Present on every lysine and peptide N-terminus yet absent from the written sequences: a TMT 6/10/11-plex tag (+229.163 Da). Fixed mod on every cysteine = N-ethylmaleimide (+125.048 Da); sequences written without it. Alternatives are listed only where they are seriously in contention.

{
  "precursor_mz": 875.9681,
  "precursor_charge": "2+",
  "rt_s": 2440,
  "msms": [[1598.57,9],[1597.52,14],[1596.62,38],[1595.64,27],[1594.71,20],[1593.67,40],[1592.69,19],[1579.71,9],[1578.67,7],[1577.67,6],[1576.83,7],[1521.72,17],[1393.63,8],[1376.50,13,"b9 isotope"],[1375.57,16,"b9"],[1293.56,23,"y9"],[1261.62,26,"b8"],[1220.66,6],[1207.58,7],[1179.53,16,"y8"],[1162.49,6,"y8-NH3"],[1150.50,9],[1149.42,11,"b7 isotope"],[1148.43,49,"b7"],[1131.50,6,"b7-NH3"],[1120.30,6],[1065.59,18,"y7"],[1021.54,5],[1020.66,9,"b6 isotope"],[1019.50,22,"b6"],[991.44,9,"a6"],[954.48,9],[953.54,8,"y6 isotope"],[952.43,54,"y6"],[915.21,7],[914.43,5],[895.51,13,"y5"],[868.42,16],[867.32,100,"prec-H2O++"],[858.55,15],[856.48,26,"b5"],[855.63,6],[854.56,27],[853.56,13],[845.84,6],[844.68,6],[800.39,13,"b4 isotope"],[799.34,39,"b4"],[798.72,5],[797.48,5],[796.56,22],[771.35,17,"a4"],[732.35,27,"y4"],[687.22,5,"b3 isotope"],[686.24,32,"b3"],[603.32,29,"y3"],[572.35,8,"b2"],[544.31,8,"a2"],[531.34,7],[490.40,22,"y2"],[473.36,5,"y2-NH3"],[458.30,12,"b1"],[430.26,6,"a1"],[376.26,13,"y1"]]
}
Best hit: CNNLGYEINK
Confidence: 0.99
Modified residues: only the fixed ones | Molecular formula: C71[13C]8H125N17[15N]2O23S | Calculated monoisotopic mass: 1749.9126 Da | Mass error: +5.2 ppm | Explained intensity: 62% | Protein match: Lipoprotein lipase (Lpl, P11152) | Measured neutral mass: 1749.922 Da

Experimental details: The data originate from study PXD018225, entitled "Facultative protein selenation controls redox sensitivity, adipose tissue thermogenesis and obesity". Species: Mus musculus. Tissue homogenized with TCEP and iodoacetamide or NEM alkylation, LysC/trypsin digestion, C18 SPE; nanoLC C18 180 min gradient, data-dependent MS/MS on Orbitrap (Fusion/Velos), some experiments with TMT SPS-MS3 quantitation. Enzyme: trypsin. Recorded with CID fragmentation (instrument: LTQ Orbitrap Velos). Low-resolution MS/MS; allow 0.5 m/z on fragment masses.